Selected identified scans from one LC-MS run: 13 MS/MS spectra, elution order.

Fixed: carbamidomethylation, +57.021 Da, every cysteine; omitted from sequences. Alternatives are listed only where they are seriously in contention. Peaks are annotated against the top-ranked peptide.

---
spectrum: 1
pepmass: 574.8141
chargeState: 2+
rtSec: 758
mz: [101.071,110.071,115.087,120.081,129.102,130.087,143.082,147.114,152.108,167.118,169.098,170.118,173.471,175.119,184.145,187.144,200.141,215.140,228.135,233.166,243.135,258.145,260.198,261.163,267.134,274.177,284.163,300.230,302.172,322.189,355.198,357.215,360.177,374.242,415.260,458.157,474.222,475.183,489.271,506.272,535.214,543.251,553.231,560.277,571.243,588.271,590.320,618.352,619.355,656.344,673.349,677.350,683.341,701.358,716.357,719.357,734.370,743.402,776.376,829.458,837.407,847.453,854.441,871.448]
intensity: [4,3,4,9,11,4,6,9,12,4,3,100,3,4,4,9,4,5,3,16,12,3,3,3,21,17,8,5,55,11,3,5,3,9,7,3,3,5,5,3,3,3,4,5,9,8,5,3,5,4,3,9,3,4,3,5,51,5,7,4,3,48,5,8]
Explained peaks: {"y(1)": 147.114, "y(2)": 260.198, "y(3)": 374.242, "y(4)": 489.271, "y(5)": 590.320, "y(6)": 677.350, "y(7)": 734.370, "y(8)": 847.453, "b(2)": 302.172, "b(3)": 415.260, "y(1)-H2O": 129.102, "y(1)-NH3": 130.087, "y(3)-NH3": 357.215, "y(7)-H2O": 716.357, "y(8)-H2O": 829.458, "b(2)-H2O": 284.163, "a(2)": 274.177, "internal IGS": 258.145}
Assignment: SK[hydroxyisobutyryl]IGSTDNIK [0.90]
Monoisotopic mass: 1147.6085 Da | Matched intensity: 42%

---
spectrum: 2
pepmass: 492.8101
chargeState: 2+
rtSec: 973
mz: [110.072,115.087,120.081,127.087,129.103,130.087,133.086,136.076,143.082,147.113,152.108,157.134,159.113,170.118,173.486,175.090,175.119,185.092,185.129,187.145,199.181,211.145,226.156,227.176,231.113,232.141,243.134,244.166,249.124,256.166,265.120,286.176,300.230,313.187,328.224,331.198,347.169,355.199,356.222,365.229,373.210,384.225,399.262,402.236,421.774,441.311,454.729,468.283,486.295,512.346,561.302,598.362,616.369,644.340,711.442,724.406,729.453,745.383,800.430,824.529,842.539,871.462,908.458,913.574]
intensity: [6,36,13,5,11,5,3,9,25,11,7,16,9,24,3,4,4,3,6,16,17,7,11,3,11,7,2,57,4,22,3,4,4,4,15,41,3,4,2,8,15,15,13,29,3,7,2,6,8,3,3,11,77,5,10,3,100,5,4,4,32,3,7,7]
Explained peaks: {"y(1)": 147.113, "y(2)": 244.166, "y(3)": 331.198, "y(4)": 402.236, "y(5)": 616.369, "y(6)": 729.453, "y(6) 2+": 365.229, "y(7)": 842.539, "y(7) 2+": 421.774, "y(8)": 913.574, "b(2)": 143.082, "b(3)": 256.166, "y(1)-H2O": 129.103, "y(1)-NH3": 130.087, "y(2)-H2O": 226.156, "y(3)-H2O": 313.187, "y(4)-H2O": 384.225, "y(5)-H2O": 598.362, "y(6)-H2O": 711.442, "y(6)-H2O 2+": 356.222, "y(7)-H2O": 824.529, "a(2)": 115.087, "internal AI-CO": 157.134, "internal SP": 185.092, "internal AI": 185.129, "internal IL-CO": 199.181, "internal IL": 227.176, "internal K[hydroxyisobutyryl]A": 286.176, "internal LK[hydroxyisobutyryl]-CO": 300.230, "internal LK[hydroxyisobutyryl]": 328.224, "internal K[hydroxyisobutyryl]AS-H2O": 355.199, "internal K[hydroxyisobutyryl]AS": 373.210, "internal LK[hydroxyisobutyryl]A": 399.262, "internal ILK[hydroxyisobutyryl]": 441.311, "internal LK[hydroxyisobutyryl]AS": 486.295, "internal AILK[hydroxyisobutyryl]": 512.346}
Assignment: AAILK[hydroxyisobutyryl]ASPK [0.90]
Monoisotopic mass: 983.6015 Da | Matched intensity: 78%

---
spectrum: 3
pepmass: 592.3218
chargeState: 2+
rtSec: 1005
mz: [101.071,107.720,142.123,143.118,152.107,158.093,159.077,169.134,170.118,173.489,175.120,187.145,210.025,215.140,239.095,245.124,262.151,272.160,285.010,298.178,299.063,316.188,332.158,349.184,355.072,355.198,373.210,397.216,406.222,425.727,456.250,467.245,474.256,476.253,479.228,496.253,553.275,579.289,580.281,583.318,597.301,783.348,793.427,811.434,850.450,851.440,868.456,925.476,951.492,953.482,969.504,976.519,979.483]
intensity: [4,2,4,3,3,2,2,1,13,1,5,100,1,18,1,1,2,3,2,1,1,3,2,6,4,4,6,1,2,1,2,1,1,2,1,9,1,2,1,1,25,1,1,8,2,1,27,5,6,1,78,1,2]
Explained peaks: {"y(1)": 175.120, "y(2)": 262.151, "y(3)": 349.184, "y(4)": 496.253, "y(5)": 597.301, "y(6)": 811.434, "y(6) 2+": 406.222, "y(7)": 868.456, "y(8)": 969.504, "b(2)": 215.140, "b(3)": 316.188, "b(4)": 373.210, "y(1)-NH3": 158.093, "y(2)-NH3": 245.124, "y(3)-NH3": 332.158, "y(4)-NH3": 479.228, "y(5)-H2O": 579.289, "y(5)-NH3": 580.281, "y(6)-H2O": 793.427, "y(6)-H2O 2+": 397.216, "y(7)-H2O": 850.450, "y(7)-H2O 2+": 425.727, "y(8)-H2O": 951.492, "y(8)-H2O 2+": 476.253, "b(3)-H2O": 298.178, "b(4)-H2O": 355.198, "a(2)": 187.145, "p-H2O 2+": 583.318, "internal TG": 159.077, "internal GK[hydroxyisobutyryl]": 272.160, "internal TGK[hydroxyisobutyryl]T": 474.256}
Assignment: TITGK[hydroxyisobutyryl]TFSSR [0.90]
Monoisotopic mass: 1182.6245 Da | Matched intensity: 85%

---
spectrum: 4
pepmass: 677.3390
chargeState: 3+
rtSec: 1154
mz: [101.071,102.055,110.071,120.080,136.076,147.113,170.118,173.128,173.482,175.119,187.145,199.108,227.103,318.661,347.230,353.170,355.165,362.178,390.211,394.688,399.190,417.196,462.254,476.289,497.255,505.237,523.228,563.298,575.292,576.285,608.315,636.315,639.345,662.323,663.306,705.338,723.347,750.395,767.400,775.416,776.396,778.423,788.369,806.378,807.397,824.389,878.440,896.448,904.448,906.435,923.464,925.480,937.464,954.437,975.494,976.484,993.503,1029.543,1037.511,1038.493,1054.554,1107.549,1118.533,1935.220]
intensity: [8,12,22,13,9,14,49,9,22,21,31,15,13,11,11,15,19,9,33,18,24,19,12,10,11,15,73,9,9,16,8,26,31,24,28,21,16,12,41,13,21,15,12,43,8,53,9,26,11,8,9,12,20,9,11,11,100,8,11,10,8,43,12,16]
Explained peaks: {"y(1)": 175.119, "y(3)": 476.289, "y(4)": 639.345, "y(5)": 767.400, "y(6)": 896.448, "y(7)": 993.503, "y(7) 2+": 497.255, "y(8)": 1107.549, "b(6)": 523.228, "b(7)": 636.315, "b(7) 2+": 318.661, "b(8)": 723.347, "b(8) 2+": 362.178, "b(9)": 824.389, "b(10)": 923.464, "b(11)": 1037.511, "y(5)-NH3": 750.395, "y(6)-H2O": 878.440, "y(7)-H2O": 975.494, "y(7)-NH3": 976.484, "b(8)-H2O": 705.338, "b(8)-H2O 2+": 353.170, "b(9)-H2O": 806.378, "a(7)": 608.315, "internal PE-CO": 199.108, "internal PE": 227.103, "internal PEQ": 355.165, "imm Q": 101.071, "imm E": 102.055, "imm H": 110.071, "imm Y": 136.076}
Assignment: HGAGAEISTVNPEQYSK[hydroxyisobutyryl]R [0.90]
Monoisotopic mass: 2028.9865 Da | Matched intensity: 57%

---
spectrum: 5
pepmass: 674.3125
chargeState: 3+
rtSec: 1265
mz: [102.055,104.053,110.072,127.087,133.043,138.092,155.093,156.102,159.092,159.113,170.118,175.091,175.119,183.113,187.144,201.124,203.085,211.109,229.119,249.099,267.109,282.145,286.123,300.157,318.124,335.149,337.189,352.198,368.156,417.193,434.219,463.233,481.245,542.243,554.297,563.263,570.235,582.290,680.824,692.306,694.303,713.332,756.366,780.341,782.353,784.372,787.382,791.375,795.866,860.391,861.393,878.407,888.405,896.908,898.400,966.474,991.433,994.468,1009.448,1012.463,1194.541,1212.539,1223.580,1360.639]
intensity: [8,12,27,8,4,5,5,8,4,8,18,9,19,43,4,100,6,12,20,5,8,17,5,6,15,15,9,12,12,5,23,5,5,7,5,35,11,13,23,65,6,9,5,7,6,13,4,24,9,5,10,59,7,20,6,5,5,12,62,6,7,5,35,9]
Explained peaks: {"y(1)": 175.119, "y(2)": 335.149, "y(3)": 434.219, "y(4)": 563.263, "y(5)": 692.306, "y(6)": 791.375, "y(7)": 878.407, "y(8)": 1009.448, "y(9)": 1223.580, "y(10)": 1360.639, "y(10) 2+": 680.824, "y(12) 2+": 795.866, "y(13) 2+": 861.393, "y(14) 2+": 896.908, "b(2)": 229.119, "b(3)": 300.157, "y(2)-NH3": 318.124, "y(3)-NH3": 417.193, "y(7)-H2O": 860.391, "y(8)-H2O": 991.433, "b(2)-H2O": 211.109, "b(3)-H2O": 282.145, "b(7)-H2O": 780.341, "b(8)-H2O": 994.468, "b(10)-H2O": 1212.539, "a(1)": 102.055, "a(2)": 201.124, "internal AM-CO": 175.091, "internal AM": 203.085, "internal EH-H2O": 249.099, "internal EH": 267.109, "internal HK[hydroxyisobutyryl]": 352.198, "internal TEH": 368.156, "internal EHK[hydroxyisobutyryl]-H2O": 463.233, "internal EHK[hydroxyisobutyryl]": 481.245, "internal TEHK[hydroxyisobutyryl]": 582.290, "imm M": 104.053, "imm H": 110.072, "imm C(cam)": 133.043}
Assignment: EVAMTEHK[hydroxyisobutyryl]MSVEEVCR [0.90]
Monoisotopic mass: 2019.9064 Da | Matched intensity: 78%

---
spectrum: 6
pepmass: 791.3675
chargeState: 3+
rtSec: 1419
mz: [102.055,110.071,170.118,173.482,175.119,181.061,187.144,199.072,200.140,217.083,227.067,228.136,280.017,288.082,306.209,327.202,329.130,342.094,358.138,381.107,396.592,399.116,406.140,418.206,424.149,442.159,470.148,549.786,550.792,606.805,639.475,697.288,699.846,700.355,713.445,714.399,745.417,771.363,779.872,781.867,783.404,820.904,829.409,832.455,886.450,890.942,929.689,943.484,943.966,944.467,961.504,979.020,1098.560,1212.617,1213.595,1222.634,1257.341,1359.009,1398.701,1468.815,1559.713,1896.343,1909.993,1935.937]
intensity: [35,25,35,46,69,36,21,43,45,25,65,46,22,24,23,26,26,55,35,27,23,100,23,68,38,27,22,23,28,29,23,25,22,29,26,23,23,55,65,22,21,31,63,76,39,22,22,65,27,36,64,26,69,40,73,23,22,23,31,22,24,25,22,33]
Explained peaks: {"y(1)": 175.119, "y(4)": 418.206, "y(6)": 745.417, "y(7)": 832.455, "y(8)": 961.504, "y(9)": 1098.560, "y(9) 2+": 549.786, "y(10)": 1212.617, "y(10) 2+": 606.805, "y(12)": 1398.701, "y(12) 2+": 699.846, "y(13) 2+": 779.872, "y(14) 2+": 829.409, "y(8)-H2O": 943.484, "y(8)-NH3": 944.467, "y(13)-NH3 2+": 771.363, "y(14)-NH3 2+": 820.904, "b(2)-H2O": 227.067, "b(3)-H2O": 342.094, "b(4)-H2O": 399.116, "b(5)-H2O": 470.148, "b(7)-H2O": 697.288, "a(1)": 102.055, "a(2)": 217.083, "internal NI-CO": 200.140, "internal NI": 228.136, "internal DDG": 288.082, "internal NIV": 327.202, "internal DGAN": 358.138, "imm H": 110.071}
Assignment: EDDGANIVCSVNHESLK[hydroxyisobutyryl]GADR [0.85]; alternatively anything else [0.15]
Monoisotopic mass: 2371.0710 Da | Matched intensity: 58%

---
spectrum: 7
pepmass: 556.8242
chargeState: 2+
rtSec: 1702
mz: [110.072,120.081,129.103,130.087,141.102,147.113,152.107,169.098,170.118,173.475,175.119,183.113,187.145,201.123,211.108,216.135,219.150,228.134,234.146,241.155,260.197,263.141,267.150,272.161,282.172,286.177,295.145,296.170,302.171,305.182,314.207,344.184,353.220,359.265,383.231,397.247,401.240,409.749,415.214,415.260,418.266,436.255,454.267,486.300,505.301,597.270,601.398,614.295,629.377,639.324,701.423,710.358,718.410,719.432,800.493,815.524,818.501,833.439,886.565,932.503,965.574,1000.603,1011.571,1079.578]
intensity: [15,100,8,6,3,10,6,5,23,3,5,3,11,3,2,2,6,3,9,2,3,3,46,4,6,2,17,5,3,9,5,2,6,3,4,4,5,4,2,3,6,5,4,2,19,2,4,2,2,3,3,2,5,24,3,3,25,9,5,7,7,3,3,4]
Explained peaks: {"y(1)": 147.113, "y(2)": 234.146, "y(3)": 305.182, "y(4)": 418.266, "y(5)": 505.301, "y(6)": 719.432, "y(7)": 818.501, "y(7) 2+": 409.749, "y(8)": 965.574, "b(2)": 295.145, "y(1)-H2O": 129.103, "y(1)-NH3": 130.087, "y(2)-H2O": 216.135, "y(4)-NH3": 401.240, "y(4)-NH3 2+": 201.123, "y(6)-H2O": 701.423, "y(7)-H2O": 800.493, "a(2)": 267.150, "internal SLA": 272.161, "internal K[hydroxyisobutyryl]S": 302.171, "internal VK[hydroxyisobutyryl]": 314.207, "internal K[hydroxyisobutyryl]SL-H2O": 397.247, "internal K[hydroxyisobutyryl]SL": 415.260, "imm F": 120.081}
Assignment: FFVK[hydroxyisobutyryl]SLASK [0.90]
Monoisotopic mass: 1111.6277 Da | Matched intensity: 63%

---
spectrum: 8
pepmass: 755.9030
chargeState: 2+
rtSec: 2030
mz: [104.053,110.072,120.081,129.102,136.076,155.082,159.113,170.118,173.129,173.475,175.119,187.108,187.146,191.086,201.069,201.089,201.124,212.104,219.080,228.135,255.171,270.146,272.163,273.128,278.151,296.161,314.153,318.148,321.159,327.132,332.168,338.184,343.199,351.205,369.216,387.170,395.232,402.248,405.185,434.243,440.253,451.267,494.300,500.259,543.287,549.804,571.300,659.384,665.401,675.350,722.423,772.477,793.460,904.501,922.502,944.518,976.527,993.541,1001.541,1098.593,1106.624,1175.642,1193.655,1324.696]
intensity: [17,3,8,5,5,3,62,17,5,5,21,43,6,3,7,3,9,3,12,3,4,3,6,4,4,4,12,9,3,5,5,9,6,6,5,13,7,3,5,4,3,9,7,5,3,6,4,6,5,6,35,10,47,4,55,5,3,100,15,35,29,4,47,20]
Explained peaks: {"y(1)": 175.119, "y(2)": 338.184, "y(3)": 451.267, "y(4)": 665.401, "y(5)": 722.423, "y(6)": 793.460, "y(7)": 922.502, "y(8)": 993.541, "y(9)": 1106.624, "y(10)": 1193.655, "y(11)": 1324.696, "b(2)": 187.108, "b(3)": 318.148, "b(4)": 405.185, "y(2)-NH3": 321.159, "y(3)-NH3": 434.243, "y(10)-H2O": 1175.642, "b(4)-H2O": 387.170, "b(5)-H2O": 500.259, "a(2)": 159.113, "internal SL-CO": 173.129, "internal MS-CO": 191.086, "internal MS-H2O": 201.069, "internal AE": 201.089, "internal SL": 201.124, "internal MS": 219.080, "internal GK[hydroxyisobutyryl]": 272.163, "internal MSL-H2O": 314.153, "internal MSL": 332.168, "internal AGK[hydroxyisobutyryl]": 343.199, "imm M": 104.053, "imm Y": 136.076}
Assignment: SVMSLAEAGK[hydroxyisobutyryl]LYR [0.90]
Monoisotopic mass: 1509.7861 Da | Matched intensity: 75%

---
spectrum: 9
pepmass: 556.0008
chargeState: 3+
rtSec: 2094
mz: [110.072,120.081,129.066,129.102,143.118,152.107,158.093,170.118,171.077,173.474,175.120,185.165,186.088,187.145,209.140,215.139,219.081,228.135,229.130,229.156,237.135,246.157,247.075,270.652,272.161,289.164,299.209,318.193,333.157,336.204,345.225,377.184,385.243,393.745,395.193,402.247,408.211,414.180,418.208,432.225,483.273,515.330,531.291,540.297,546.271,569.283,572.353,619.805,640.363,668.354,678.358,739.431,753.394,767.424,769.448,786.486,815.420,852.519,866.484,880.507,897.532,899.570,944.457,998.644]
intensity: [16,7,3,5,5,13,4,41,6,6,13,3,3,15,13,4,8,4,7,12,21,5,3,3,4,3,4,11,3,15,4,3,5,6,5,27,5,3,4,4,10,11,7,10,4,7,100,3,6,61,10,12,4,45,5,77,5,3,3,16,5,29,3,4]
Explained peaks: {"y(1)": 175.120, "y(2)": 246.157, "y(3)": 345.225, "y(4)": 402.247, "y(5)": 515.330, "y(6)": 572.353, "y(7)": 786.486, "y(7) 2+": 393.745, "y(8)": 899.570, "y(9)": 998.644, "b(2)": 237.135, "b(3)": 336.204, "b(4)": 483.273, "b(5)": 540.297, "b(5) 2+": 270.652, "b(6)": 668.354, "b(7)": 767.424, "b(8)": 880.507, "y(1)-NH3": 158.093, "y(2)-NH3": 229.130, "b(3)-H2O": 318.193, "a(2)": 209.140, "a(6)": 640.363, "a(7)": 739.431, "internal GQ": 186.088, "internal QV": 228.135, "internal K[hydroxyisobutyryl]G": 272.161, "internal FGQ": 333.157, "internal IK[hydroxyisobutyryl]G": 385.243, "internal VFGQ": 432.225, "imm H": 110.072, "imm F": 120.081}
Assignment: HVVFGQVIK[hydroxyisobutyryl]GLGVAR [0.90]
Monoisotopic mass: 1664.9726 Da | Matched intensity: 73%

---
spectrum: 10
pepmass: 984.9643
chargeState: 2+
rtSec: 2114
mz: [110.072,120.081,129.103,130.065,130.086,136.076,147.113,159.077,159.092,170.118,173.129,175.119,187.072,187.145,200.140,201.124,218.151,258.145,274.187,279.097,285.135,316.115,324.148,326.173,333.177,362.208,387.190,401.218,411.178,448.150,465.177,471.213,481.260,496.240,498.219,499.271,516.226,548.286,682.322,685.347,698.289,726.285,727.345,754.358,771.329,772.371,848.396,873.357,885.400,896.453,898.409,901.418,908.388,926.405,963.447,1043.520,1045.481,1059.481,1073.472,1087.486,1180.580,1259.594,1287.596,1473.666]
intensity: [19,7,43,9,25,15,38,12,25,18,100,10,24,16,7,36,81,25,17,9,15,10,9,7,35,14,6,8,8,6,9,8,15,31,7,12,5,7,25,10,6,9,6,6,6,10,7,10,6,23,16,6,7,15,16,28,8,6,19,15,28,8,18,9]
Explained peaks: {"y(1)": 147.113, "y(2)": 218.151, "y(3)": 333.177, "y(4)": 496.240, "y(5)": 682.322, "y(6)": 896.453, "y(7)": 1043.520, "y(8)": 1180.580, "y(10) 2+": 727.345, "b(2)": 201.124, "b(3)": 258.145, "b(4)": 387.190, "b(5)": 516.226, "b(8)": 926.405, "b(9)": 1073.472, "b(10)": 1287.596, "b(11)": 1473.666, "y(1)-H2O": 129.103, "y(1)-NH3": 130.086, "y(2)-H2O": 200.140, "b(5)-H2O": 498.219, "b(7)-H2O": 771.329, "b(8)-H2O": 908.388, "a(2)": 173.129, "a(8)": 898.409, "a(9)": 1045.481, "internal GE-CO": 159.077, "internal GE": 187.072, "internal YD": 279.097, "internal HF": 285.135, "internal GEE": 316.115, "internal WH": 324.148, "internal FK[hydroxyisobutyryl]": 362.208, "internal K[hydroxyisobutyryl]W": 401.218, "internal SWH": 411.178, "internal WYD": 465.177, "internal WHF": 471.213, "internal FK[hydroxyisobutyryl]W": 548.286, "internal WHFK[hydroxyisobutyryl]": 685.347, "imm H": 110.072, "imm F": 120.081, "imm Y": 136.076, "imm W": 159.092}
Assignment: SLGEESWHFK[hydroxyisobutyryl]WYDAK [0.90]
Monoisotopic mass: 1967.9054 Da | Matched intensity: 80%

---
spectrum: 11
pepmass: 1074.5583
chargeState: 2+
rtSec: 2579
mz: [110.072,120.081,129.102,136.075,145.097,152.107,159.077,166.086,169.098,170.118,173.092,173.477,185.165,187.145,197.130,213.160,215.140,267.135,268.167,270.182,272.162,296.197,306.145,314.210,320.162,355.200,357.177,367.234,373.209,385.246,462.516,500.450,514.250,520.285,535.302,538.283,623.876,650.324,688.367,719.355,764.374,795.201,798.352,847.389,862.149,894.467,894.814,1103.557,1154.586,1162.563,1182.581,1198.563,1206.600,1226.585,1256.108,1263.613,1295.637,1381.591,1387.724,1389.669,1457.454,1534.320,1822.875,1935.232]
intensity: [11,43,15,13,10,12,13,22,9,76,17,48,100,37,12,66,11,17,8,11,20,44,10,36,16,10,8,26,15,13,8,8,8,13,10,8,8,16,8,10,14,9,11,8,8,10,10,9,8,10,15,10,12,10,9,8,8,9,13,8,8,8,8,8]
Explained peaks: {"y(1)": 166.086, "y(2)": 267.135, "y(4)": 538.283, "y(12)": 1387.724, "b(2)": 213.160, "b(3)": 314.210, "b(4)": 385.246, "b(11)": 1182.581, "y(3)-H2O": 306.145, "y(4)-H2O": 520.285, "b(3)-H2O": 296.197, "b(4)-H2O": 367.234, "a(2)": 185.165, "internal TA-CO": 145.097, "internal GT": 159.077, "internal TA": 173.092, "internal IT-CO": 187.145, "internal IT-H2O": 197.130, "internal IT": 215.140, "internal K[hydroxyisobutyryl]G": 272.162, "internal TAF": 320.162, "internal K[hydroxyisobutyryl]GT-H2O": 355.200, "internal K[hydroxyisobutyryl]GT": 373.209, "imm H": 110.072, "imm F": 120.081}
Assignment: VITAFNDGLNHLDSLK[hydroxyisobutyryl]GTF [0.90]
Monoisotopic mass: 2147.0899 Da | Matched intensity: 56% | Termini: one end was not made by the enzyme

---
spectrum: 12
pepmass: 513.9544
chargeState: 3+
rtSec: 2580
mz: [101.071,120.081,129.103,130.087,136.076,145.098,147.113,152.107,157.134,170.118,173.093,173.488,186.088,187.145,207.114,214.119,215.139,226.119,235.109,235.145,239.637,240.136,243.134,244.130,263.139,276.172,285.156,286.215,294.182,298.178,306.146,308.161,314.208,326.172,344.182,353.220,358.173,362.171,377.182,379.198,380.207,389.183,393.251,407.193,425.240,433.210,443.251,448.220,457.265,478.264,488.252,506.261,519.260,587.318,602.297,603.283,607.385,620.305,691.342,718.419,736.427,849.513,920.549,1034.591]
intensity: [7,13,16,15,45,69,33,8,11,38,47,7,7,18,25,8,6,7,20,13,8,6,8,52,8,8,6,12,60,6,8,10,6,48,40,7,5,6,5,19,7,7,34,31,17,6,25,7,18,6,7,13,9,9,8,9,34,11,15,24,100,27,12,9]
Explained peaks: {"y(1)": 147.113, "y(2)": 294.182, "y(3)": 393.251, "y(4)": 607.385, "y(5)": 736.427, "y(6)": 849.513, "y(7)": 920.549, "y(8)": 1034.591, "b(2)": 173.093, "b(3)": 244.130, "b(4)": 407.193, "b(5)": 506.261, "b(6)": 620.305, "b(7)": 691.342, "y(1)-H2O": 129.103, "y(1)-NH3": 130.087, "y(2)-H2O": 276.172, "y(5)-H2O": 718.419, "b(3)-H2O": 226.119, "b(4)-H2O": 389.183, "b(5)-H2O": 488.252, "b(6)-H2O": 602.297, "b(6)-NH3": 603.283, "a(2)": 145.098, "a(4)": 379.198, "a(5)": 478.264, "internal NA": 186.088, "internal AY-CO": 207.114, "internal VN": 214.119, "internal IE-CO": 215.139, "internal AY": 235.109, "internal YV-CO": 235.145, "internal IE": 243.134, "internal YV": 263.139, "internal VNA": 285.156, "internal K[hydroxyisobutyryl]V-CO": 286.215, "internal AAY": 306.146, "internal K[hydroxyisobutyryl]V": 314.208, "internal EK[hydroxyisobutyryl]-H2O": 326.172, "internal EK[hydroxyisobutyryl]": 344.182, "internal YVN": 377.182, "internal EK[hydroxyisobutyryl]V-H2O": 425.240, "internal EK[hydroxyisobutyryl]V": 443.251, "internal AYVN": 448.220, "internal IEK[hydroxyisobutyryl]": 457.265, "imm F": 120.081, "imm Y": 136.076}
Assignment: TAAYVNAIEK[hydroxyisobutyryl]VFK [0.90]
Monoisotopic mass: 1538.8344 Da | Matched intensity: 86%

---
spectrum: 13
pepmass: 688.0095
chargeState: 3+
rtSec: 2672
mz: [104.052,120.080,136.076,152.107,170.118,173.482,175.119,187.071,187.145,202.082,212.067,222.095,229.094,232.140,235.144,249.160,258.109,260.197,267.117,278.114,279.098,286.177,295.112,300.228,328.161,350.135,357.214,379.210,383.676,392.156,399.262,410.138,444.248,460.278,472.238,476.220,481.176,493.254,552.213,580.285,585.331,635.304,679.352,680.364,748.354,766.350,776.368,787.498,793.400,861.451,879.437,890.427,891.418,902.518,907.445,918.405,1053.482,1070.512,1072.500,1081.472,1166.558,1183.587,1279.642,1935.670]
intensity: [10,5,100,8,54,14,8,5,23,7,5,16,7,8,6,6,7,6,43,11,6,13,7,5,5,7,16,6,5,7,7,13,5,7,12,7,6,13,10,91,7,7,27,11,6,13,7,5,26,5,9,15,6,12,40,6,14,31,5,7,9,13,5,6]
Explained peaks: {"y(1)": 175.119, "y(2)": 232.140, "y(3)": 379.210, "y(4)": 493.254, "y(5)": 580.285, "y(6)": 679.352, "y(7)": 793.400, "y(8)": 907.445, "y(9)": 1070.512, "y(10)": 1183.587, "b(2)": 295.112, "b(3)": 410.138, "b(4)": 481.176, "b(5)": 552.213, "b(6)": 766.350, "b(6) 2+": 383.676, "b(7)": 879.437, "y(4)-NH3": 476.220, "y(7)-NH3": 776.368, "y(9)-NH3": 1053.482, "y(10)-NH3": 1166.558, "y(11)-NH3": 1279.642, "a(2)": 267.117, "internal DA": 187.071, "internal SN": 202.082, "internal NN": 229.094, "internal DAA": 258.109, "internal YN": 278.114, "internal YD": 279.098, "internal AK[hydroxyisobutyryl]": 286.177, "internal NNV": 328.161, "internal YDA": 350.135, "internal AAK[hydroxyisobutyryl]": 357.214, "internal YNN": 392.156, "internal AK[hydroxyisobutyryl]L": 399.262, "internal DAAK[hydroxyisobutyryl]": 472.238, "imm M": 104.052, "imm F": 120.080, "imm Y": 136.076}
Assignment: MYDAAK[hydroxyisobutyryl]LLYNNVSNFGR [0.90]
Monoisotopic mass: 2060.9990 Da | Matched intensity: 72%

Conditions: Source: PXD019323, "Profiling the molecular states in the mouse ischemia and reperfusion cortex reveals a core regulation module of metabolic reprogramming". The sample was taken from Mus musculus. Digestion enzyme: trypsin. Fragment spectra were generated by HCD and measured on Q Exactive Plus.